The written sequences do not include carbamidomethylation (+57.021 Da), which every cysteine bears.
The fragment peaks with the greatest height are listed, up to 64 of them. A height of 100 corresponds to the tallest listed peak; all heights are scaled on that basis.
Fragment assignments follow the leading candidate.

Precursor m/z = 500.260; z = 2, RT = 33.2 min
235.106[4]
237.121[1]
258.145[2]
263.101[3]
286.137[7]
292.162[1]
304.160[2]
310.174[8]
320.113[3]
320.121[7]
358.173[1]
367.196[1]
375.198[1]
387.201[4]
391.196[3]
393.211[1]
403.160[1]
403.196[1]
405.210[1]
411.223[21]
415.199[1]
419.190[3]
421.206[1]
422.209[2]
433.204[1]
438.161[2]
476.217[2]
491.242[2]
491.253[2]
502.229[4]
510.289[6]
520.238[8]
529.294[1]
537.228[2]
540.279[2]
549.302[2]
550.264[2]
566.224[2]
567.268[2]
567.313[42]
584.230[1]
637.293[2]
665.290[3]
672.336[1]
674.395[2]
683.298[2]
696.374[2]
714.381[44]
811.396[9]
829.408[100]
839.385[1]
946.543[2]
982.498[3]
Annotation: 235.106 int DF-CO; 258.145 a3; 263.101 int DF; 286.137 b3; 292.162 y2-H2O; 310.174 y2; 320.121 int DFG; 393.211 y3-H2O; 405.210 a4; 411.223 y3; 415.199 b4-H2O; 419.190 int DFGV; 421.206 int GVTY; 433.204 b4; 491.253 parent-H2O^2; 510.289 y4; 549.302 y5-H2O; 567.313 y5; 672.336 b7-H2O; 696.374 y6-H2O; 714.381 y6; 811.396 y7-H2O; 829.408 y7
Proposed peptides:
1. GLDFGVTYK: 99%
Calculated mass: 998.5073 Da
Intensity explained: 81%
Taxon: Caulobacter vibrioides
Cleavage: one end was not made by the enzyme

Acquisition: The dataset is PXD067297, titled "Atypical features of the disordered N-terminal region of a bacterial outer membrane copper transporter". Origin (species): Caulobacter vibrioides NA1000. Experimental condition: strain: NA1000; medium: PYE. Protease: trypsin. MS instrument: timsTOF Pro.